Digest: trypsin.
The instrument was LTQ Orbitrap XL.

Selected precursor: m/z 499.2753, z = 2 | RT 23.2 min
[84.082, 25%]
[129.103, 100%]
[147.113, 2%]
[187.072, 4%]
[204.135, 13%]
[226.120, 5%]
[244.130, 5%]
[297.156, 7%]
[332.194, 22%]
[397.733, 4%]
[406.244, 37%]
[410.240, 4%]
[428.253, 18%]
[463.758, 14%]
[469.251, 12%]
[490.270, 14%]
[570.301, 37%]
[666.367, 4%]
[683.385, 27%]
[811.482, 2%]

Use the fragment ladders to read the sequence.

Precursor (2+) at m/z 499.2753: neutral mass 996.536 Da.

The y ladder begins at 19.018 (water plus a proton) and is read from the C-terminus:
y1 147.113: +128.095 = K
y2 204.135: +57.022 = G
y(n) 332.194: +128.059 = possibly Q, or A + G
y(n) 469.251: +137.057 = H
y(n) 570.301: +101.050 = T
y(n) 683.385: +113.084 = L/I
y(n) 811.482: +128.097 = K
Intact peptide (MH+) less the final y ion: 186.06 = possibly W, or A + D, or E + G

b series, read from the N-terminus, starting from a proton (1.007):
b(n) 187.072: +186.065 = possibly W, or A + D, or E + G
b(n) 428.253: +241.181 = possibly K + L/I

So far the sequence reads <186.065>KLTH<128.059>GK, with masses in place of the unread parts. L is written for L/I.

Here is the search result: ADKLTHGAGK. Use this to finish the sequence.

- AD: calculated 186.064, observed 186.065
- GA: calculated 128.059, observed 128.059
The peptide's calculated mass is 996.535 Da.

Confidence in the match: almost certain, 99%
Fragment assignments: 147.113: y_1, 204.135: y_2, 332.194: y_4, 469.251: y_5, 570.301: y_6, 683.385: y_7, 811.482: y_8, 406.244: y_8 2+, 463.758: y_9 2+, 187.072: b_2, 428.253: b_4, 129.103: y_1-H2O, 397.733: y_8-NH3 2+, 297.156: b_3-H2O, 410.240: b_4-H2O, 490.270: precursor-H2O 2+, 244.130: internal DK, 84.082: K-NH3 immonium